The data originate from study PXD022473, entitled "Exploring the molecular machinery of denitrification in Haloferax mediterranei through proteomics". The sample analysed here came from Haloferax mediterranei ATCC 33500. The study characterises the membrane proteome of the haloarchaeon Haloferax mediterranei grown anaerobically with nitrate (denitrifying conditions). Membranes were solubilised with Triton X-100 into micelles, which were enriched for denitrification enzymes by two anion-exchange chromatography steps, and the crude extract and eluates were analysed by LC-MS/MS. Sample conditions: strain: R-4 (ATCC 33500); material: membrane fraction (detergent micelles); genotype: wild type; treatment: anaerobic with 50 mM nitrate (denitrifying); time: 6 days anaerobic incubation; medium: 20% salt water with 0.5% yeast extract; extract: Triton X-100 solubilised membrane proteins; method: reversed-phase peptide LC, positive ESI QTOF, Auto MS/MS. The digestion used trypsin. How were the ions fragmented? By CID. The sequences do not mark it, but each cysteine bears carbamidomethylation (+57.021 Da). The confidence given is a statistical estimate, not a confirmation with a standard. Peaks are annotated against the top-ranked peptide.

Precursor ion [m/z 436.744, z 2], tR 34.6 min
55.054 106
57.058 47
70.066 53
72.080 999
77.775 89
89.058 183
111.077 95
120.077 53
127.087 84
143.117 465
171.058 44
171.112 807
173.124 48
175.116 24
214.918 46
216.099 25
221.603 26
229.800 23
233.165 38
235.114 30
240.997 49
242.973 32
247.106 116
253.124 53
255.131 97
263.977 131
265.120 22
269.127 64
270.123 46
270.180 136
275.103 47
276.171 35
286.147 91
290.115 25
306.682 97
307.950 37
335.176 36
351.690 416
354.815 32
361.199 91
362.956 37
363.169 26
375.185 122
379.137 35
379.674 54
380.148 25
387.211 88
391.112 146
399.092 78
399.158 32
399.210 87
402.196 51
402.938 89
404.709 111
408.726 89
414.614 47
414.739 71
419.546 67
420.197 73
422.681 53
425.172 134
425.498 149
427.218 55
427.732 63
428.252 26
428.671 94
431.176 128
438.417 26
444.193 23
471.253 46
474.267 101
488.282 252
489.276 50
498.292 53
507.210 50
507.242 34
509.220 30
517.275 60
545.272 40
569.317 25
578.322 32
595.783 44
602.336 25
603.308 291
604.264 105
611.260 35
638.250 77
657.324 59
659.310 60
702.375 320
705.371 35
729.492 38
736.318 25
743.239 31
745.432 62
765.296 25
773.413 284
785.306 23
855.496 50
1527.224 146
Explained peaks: 175.116 y_1, 488.282 y_4, 603.308 y_5, 702.375 y_6, 351.690 y_6^2, 773.413 y_7, 387.211 y_7^2, 171.112 b_2, 270.180 b_3, 498.292 b_5, 286.147 y_2-18, 471.253 y_4-17, 143.117 a_2, 72.080 Imm-V
Peptide matches:
- VAVDLAER	99%
Elemental formula: C37H65N11O13
Calculated mass: 871.4763 Da
Explained intensity: 45%
Backbone bonds with an ion: 6 of 7
Observed mass: 871.473 Da